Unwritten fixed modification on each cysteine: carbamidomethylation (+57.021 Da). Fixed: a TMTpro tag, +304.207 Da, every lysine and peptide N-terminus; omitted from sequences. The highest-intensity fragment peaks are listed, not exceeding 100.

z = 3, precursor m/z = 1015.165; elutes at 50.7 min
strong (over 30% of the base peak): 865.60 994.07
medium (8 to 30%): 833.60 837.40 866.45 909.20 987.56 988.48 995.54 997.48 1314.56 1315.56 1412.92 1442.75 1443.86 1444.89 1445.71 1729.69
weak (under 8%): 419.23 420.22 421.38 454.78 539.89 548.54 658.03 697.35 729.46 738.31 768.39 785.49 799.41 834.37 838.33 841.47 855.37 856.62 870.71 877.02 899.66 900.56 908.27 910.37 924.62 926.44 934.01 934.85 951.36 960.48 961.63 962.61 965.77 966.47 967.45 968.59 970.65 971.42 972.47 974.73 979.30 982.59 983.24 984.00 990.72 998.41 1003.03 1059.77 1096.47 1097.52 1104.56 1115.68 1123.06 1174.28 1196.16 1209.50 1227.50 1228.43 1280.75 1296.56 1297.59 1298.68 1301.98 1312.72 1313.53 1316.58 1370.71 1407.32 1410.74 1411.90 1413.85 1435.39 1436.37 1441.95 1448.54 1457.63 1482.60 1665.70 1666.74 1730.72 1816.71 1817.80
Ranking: {"DYNASASTISPPSSM[Oxidation]EEDKFSR": "99%"}
Modified residues: oxidation on M15; Theoretical neutral mass: 3042.4737 Da; Explained intensity: 27%; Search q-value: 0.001; Species: Homo sapiens; Observed mass: 3042.473 Da
Peaks accounted for: 841.47 -> y4, 1448.54 -> y9, 1729.69 -> y12, 865.60 -> y12^2, 1816.71 -> y13, 909.20 -> y13^2, 1312.72 -> y21^2, 420.22 -> b1, 855.37 -> b5, 926.44 -> b6, 1227.50 -> b9, 1314.56 -> b10, 837.40 -> b5-H2O, 995.54 -> b7-H2O, 1096.47 -> b8-H2O, 1209.50 -> b9-H2O, 1296.56 -> b10-H2O, 1297.59 -> b10-NH3, 1228.43 -> b9 M+1, 1298.68 -> b10-NH3 M+1, 1315.56 -> b10 M+1, 1730.72 -> y12 M+1, 1817.80 -> y13 M+1

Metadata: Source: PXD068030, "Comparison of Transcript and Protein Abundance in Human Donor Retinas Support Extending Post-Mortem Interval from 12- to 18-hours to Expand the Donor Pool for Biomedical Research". Sample origin: Homo sapiens. The digesting enzyme was trypsin. Spectra were recorded on Orbitrap Eclipse using CID fragmentation. Expect fragment mass errors of up to 0.5 m/z.